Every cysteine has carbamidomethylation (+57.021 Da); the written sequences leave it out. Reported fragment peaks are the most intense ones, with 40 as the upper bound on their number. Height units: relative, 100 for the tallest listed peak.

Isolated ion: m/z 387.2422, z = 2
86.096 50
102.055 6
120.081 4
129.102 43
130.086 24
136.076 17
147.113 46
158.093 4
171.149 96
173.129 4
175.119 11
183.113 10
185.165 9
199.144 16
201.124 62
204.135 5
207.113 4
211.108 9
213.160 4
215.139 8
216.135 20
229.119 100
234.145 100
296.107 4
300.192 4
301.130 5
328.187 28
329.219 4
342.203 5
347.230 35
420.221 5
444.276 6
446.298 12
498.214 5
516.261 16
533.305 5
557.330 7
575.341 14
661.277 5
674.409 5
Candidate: VVEVISK [confident, 99%]
Modified residues: none; Molecular formula: C35H64N8O11; Calculated monoisotopic mass: 772.4695 Da; Error: +0.5 ppm; Cleavages seen: 6 of 6; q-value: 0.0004; From protein: Peptidase S24-like protein (HMPREF0397_0467, D5RB82); Residues: 209-215
Assigned peaks:
86.096 50 immonium L/I
102.055 6 immonium E
120.081 4 unassigned
129.102 43 y1-H2O
130.086 24 y1-NH3
136.076 17 unassigned
147.113 46 y1
158.093 4 unassigned
171.149 96 a2
173.129 4 internal IS-CO
175.119 11 unassigned
183.113 10 internal IS-H2O
185.165 9 internal VI-CO
199.144 16 b2
201.124 62 internal IS
204.135 5 unassigned
207.113 4 unassigned
211.108 9 internal VE-H2O
213.160 4 internal VI
215.139 8 y4-NH3^2
216.135 20 y2-H2O
229.119 100 internal VE
234.145 100 y2
296.107 4 unassigned
300.192 4 a3
301.130 5 unassigned
328.187 28 b3
329.219 4 y3-H2O
342.203 5 internal EVI
347.230 35 y3
420.221 5 unassigned
444.276 6 unassigned
446.298 12 y4
498.214 5 unassigned
516.261 16 unassigned
533.305 5 unassigned
557.330 7 y5-H2O
575.341 14 y5
661.277 5 unassigned
674.409 5 y6

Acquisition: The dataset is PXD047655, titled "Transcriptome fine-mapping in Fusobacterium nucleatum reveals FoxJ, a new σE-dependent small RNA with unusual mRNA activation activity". Taxonomy: Fusobacterium nucleatum subsp. nucleatum ATCC 23726. Experimental condition: strain: ATCC 23726; material: cells; genome: NZ_CP028109.1. Digestion enzyme: trypsin. Which instrument and fragmentation? Orbitrap Fusion and HCD.